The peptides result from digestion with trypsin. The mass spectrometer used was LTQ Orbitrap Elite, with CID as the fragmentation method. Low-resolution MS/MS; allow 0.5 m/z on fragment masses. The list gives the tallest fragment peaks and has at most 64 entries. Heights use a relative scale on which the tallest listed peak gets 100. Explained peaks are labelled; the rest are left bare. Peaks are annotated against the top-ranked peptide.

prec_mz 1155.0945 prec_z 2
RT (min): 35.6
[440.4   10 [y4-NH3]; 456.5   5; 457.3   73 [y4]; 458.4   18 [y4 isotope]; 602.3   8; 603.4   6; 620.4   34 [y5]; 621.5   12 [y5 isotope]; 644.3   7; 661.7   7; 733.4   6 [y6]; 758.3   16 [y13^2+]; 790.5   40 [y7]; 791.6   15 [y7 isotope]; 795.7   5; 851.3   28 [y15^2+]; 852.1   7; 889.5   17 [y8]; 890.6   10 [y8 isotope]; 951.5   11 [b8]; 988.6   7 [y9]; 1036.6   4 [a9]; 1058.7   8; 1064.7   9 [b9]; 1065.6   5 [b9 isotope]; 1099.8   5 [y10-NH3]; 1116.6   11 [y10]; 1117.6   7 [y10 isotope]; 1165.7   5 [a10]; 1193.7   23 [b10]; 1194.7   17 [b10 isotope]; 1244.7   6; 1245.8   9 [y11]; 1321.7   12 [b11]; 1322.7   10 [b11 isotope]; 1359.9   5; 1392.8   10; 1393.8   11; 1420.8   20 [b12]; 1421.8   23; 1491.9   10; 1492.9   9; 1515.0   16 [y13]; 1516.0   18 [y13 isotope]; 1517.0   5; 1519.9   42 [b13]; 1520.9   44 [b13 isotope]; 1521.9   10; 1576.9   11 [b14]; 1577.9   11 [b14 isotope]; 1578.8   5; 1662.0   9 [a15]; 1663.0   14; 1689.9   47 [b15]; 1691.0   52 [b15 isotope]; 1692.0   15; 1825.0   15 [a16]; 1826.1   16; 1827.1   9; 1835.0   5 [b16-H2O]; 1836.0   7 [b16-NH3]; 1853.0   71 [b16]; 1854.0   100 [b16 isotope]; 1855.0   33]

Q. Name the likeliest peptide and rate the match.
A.
  YTTQDADRIEQVVGLYPNVK, very high